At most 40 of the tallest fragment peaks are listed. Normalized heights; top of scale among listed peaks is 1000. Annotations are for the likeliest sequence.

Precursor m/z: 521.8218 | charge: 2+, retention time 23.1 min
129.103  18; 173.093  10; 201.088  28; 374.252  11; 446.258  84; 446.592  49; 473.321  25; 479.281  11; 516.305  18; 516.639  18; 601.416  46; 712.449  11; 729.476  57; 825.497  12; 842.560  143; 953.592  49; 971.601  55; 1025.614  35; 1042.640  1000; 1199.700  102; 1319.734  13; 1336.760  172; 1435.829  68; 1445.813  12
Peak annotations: 374.252 [y3], 473.321 [y4], 601.416 [y5], 729.476 [y6], 842.560 [y7], 971.601 [y8], 201.088 [b2], 825.497 [b7], 953.592 [b8], 712.449 [y6-NH3], 173.093 [a2], 1042.640 [precursor]
Possible peptides: {"AELQKVRKA": "high, 99%"}
Molecular formula: C45H83N15O13; Share of listed intensity explained: 71%; From protein: Eukaryotic translation initiation factor 3 subunit A (EIF3A, Q14152); Position in protein: 599-607; Taxon: Homo sapiens; Measured neutral mass: 1041.629 Da

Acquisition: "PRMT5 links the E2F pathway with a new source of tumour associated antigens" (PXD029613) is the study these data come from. Species of origin: Homo sapiens. Recorded for this sample: strain: HCT116; material: colon cancer cells. A protease was not used on the sample before the peptides were measured. Instrument for these spectra: Orbitrap Fusion Lumos.